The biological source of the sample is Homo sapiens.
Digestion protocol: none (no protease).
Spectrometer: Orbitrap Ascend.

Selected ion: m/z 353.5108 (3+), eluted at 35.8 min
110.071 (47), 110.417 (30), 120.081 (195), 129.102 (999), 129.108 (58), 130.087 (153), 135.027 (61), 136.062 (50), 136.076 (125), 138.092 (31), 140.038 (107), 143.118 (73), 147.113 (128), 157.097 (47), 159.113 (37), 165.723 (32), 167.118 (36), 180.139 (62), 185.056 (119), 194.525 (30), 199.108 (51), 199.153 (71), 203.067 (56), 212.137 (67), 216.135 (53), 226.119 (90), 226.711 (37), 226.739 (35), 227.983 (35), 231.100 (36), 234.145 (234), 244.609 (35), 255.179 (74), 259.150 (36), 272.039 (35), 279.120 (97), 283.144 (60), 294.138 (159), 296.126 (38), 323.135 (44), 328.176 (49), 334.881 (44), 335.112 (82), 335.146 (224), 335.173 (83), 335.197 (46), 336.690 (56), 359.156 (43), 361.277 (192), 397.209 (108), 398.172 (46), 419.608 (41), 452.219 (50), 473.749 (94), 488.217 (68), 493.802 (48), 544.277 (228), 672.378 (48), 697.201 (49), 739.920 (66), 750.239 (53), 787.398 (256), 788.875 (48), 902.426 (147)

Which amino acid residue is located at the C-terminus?
K (lysine).

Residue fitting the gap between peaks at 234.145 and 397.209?
That is a gap of 163.064, so it matches tyrosine (Y) (residue mass 163.063).

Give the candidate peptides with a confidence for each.
GVDDKFYSK (confidence 99%)

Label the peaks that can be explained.
ion	m/z
imm F	120.081
a2	129.102
y1-NH3	130.087
imm Y	136.076
y1	147.113
b2	157.097
y3²⁺	199.108
y2-H2O	216.135
y2	234.145
y5-NH3²⁺	328.176
y5²⁺	336.690
int DDK	359.156
y3	397.209
int FYS	398.172
y4	544.277
y5	672.378
y6	787.398
y7	902.426

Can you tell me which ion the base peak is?
The peak at m/z 129.102 is a2: the first 2 residues (GV), charge 1+, minus CO.

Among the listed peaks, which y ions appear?
y1, y2, y3, y4, y5, y6 and y7.

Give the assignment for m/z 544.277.
m/z 544.277 is due to y4, that is, the last 4 residues (FYSK), charge 1+.

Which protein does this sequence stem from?
Tubulin-folding cofactor B (TBCB, Q99426), residues 58 to 66.